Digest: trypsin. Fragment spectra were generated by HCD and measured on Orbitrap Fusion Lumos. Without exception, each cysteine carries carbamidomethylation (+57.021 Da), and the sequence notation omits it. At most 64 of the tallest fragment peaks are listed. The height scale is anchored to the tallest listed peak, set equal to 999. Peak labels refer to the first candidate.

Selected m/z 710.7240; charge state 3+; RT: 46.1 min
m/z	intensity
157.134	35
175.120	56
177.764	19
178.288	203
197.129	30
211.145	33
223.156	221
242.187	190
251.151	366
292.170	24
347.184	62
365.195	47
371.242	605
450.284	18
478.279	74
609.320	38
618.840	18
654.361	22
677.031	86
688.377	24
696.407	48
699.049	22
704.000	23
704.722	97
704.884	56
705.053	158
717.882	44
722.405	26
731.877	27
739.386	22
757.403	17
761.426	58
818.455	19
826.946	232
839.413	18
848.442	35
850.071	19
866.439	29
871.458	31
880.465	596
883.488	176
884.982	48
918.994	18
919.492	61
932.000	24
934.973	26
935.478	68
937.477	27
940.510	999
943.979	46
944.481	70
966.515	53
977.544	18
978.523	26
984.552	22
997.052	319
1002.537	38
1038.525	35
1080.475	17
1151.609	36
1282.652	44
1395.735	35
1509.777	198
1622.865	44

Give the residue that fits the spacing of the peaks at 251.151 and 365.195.
gap=114.044; residue=asparagine (N); residue mass=114.043

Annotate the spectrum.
[(175.120, "y1 +R"), (371.242, "y3 +PV"), (696.407, "y6 +PLD"), (618.840, "y11^2"), (654.361, "y12^2 +A"), (704.884, "y13^2 +T"), (761.426, "y14^2 +I"), (826.946, "y15^2 +M"), (883.488, "y16^2 +I"), (940.510, "y17^2 +N"), (997.052, "y18^2 +L"), (251.151, "b2 +HL"), (365.195, "b3 +N"), (478.279, "b4 +I"), (609.320, "b5 +M"), (722.405, "b6 +I"), (717.882, "b13^2"), (880.465, "b16^2 +PLD"), (978.523, "b18^2 +PV"), (932.000, "y17-NH3^2"), (347.184, "b3-H2O"), (757.403, "b14-H2O^2"), (871.458, "b16-H2O^2"), (223.156, "a2"), (450.284, "a4"), (704.722, "parent-H2O^3"), (705.053, "parent-NH3^3"), (197.129, "internal-PV"), (211.145, "internal-PL")]

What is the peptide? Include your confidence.
HLNIMITAGPTREPLDPVR, probability 99%

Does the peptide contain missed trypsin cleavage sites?
Yes, 1; the enzyme did not cut after R12.

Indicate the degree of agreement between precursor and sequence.
Taking 710.7211 as the calculated m/z, the error equals +4.0 ppm.

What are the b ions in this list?
b2, b3, b4, b5, b6, b13, b16 and b18.

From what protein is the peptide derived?
Coenzyme A biosynthesis bifunctional protein CoaBC (coaBC, P0ABQ0), residues 188 to 206.